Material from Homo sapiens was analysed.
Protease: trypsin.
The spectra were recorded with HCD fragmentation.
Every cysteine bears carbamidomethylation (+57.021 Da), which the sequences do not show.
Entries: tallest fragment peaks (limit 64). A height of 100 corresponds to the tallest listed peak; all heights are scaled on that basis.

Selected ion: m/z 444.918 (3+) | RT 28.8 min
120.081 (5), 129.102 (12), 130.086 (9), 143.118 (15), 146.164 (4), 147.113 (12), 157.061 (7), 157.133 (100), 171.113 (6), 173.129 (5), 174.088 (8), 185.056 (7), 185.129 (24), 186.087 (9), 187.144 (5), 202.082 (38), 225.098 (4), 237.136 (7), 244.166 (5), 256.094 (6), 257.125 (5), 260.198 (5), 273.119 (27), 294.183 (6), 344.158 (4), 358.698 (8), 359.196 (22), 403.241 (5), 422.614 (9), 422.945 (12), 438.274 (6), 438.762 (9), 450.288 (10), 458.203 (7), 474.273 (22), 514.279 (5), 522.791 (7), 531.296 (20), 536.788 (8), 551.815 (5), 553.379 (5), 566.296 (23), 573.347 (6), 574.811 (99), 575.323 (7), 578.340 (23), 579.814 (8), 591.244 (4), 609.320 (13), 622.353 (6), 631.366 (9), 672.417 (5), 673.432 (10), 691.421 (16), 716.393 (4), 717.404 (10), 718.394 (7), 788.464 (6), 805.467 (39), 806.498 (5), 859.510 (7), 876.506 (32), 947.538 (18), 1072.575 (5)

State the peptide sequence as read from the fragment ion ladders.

From precursor m/z 444.918 and charge 3+, the neutral mass comes to 1331.732 Da.

From a start of water plus a proton (19.018), the y ions read from the C-terminal end:
y1 147.113: +128.095 = K
y2 294.183: +147.070 = F
y3 450.288: +156.105 = R
y4 578.340: +128.052 = Q
y5 691.421: +113.081 = L/I
y6 805.467: +114.046 = N
y7 876.506: +71.039 = A
y8 947.538: +71.032 = A
From the final y ion to the full peptide (MH+): 385.20 = a gap (residues unknown)

Together the steps give <385.20>AANLQRFK, with each open stretch written as its mass. L is written for L/I.

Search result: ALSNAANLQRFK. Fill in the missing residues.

- ALSN: calculated 385.196, observed 385.20
Total: 1331.731 Da calculated, 1331.732 Da from the precursor.

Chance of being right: 0.99
Fragment assignments:
120.081 immonium F
129.102 y1-H2O+
130.086 y1-NH3+
147.113 y1+
157.133 a2+
174.088 SN-CO internal
185.129 b2+
186.087 NA internal
202.082 SN internal
244.166 a3+
257.125 NAA internal
273.119 SNA internal
294.183 y2+
344.158 SNAA internal
403.241 y6++
438.762 y7++
450.288 y3+
474.273 y8++
522.791 y9-NH3++
531.296 y9++
566.296 y10-NH3++
574.811 y10++
578.340 y4+
622.353 y11-H2O++
691.421 y5+
805.467 y6+
876.506 y7+
947.538 y8+